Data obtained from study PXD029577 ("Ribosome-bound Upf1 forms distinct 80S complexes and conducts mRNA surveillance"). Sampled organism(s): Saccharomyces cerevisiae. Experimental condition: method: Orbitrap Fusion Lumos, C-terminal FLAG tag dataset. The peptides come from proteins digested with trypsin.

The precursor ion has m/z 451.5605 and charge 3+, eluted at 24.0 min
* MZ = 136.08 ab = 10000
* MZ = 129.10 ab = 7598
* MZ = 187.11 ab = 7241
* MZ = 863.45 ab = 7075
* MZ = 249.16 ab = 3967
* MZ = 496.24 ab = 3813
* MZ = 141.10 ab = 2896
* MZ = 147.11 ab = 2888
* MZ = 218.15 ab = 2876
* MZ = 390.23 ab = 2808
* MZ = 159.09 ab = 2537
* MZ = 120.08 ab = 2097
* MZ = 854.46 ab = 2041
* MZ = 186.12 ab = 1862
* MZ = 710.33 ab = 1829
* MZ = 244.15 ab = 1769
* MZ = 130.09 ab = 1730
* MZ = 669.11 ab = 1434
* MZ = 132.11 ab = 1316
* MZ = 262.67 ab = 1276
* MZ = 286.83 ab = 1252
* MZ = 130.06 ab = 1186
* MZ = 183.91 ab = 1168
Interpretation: GKESLQDVYDAK
Posterior probability: 90%
Modified residues: none | Elemental formula: C58H93N15O22 | Theoretical neutral mass: 1351.6620 Da | Precursor error: -1.7 ppm | Matched intensity: 45% | Cleavages seen: 5 of 11 | Residues the ladder does not order: G1-K2, E3-Q6, D7-V8, Y9-D10
Peaks accounted for:
mz,ion
129.10,y1-H2O
130.09,y1-NH3
136.08,immonium Y
147.11,y1
186.12,b2
218.15,y2
496.24,y4
710.33,y6